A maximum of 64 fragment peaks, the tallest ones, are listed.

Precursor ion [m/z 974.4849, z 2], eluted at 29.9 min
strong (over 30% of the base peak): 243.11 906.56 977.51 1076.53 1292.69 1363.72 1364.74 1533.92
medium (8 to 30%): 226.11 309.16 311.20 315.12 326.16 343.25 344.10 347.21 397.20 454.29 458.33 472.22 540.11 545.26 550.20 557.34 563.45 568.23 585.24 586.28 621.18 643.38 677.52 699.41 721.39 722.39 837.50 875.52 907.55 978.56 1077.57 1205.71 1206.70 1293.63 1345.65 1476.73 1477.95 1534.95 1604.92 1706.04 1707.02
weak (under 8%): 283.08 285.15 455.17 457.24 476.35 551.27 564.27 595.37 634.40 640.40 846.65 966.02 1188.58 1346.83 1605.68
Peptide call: NQTAGIASEVAGQSASESIK (confident)
Precursor mass error: +0.4 ppm; Matched intensity: 80%; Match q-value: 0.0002; Stretches of unproven order: N1-Q2, G12-Q13, S18-K20
Fragment ions:
347.21,y3
476.35,y4
563.45,y5
634.40,y6
721.39,y7
906.56,y9
977.51,y10
1076.53,y11
1205.71,y12
1292.69,y13
1363.72,y14
1476.73,y15
1533.92,y16
1604.92,y17
1706.04,y18
243.11,b2
344.10,b3
472.22,b5
585.24,b6
458.33,y4-H2O
545.26,y5-H2O
1188.58,y12-NH3
1345.65,y14-H2O
226.11,b2-NH3
326.16,b3-H2O
397.20,b4-H2O
454.29,b5-H2O
568.23,b6-NH3
557.34,a6
722.39,y7 M+1
907.55,y9 M+1
978.56,y10 M+1
1077.57,y11 M+1
1206.70,y12 M+1
1293.63,y13 M+1
1346.83,y14-H2O M+1
1364.74,y14 M+1
1534.95,y16 M+1
1707.02,y18 M+1

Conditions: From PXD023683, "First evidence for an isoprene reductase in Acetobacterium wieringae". Experimental condition: organism: enrichment culture (Acetobacterium wieringae and Comamonas sp.); material: cells; medium: H2/bicarbonate minimal medium; treatment: no isoprene; time: 10 days. Cleaved with trypsin. Acquisition details: instrument Orbitrap Fusion Lumos, fragmentation HCD. Fragment m/z values are accurate only to about 0.5.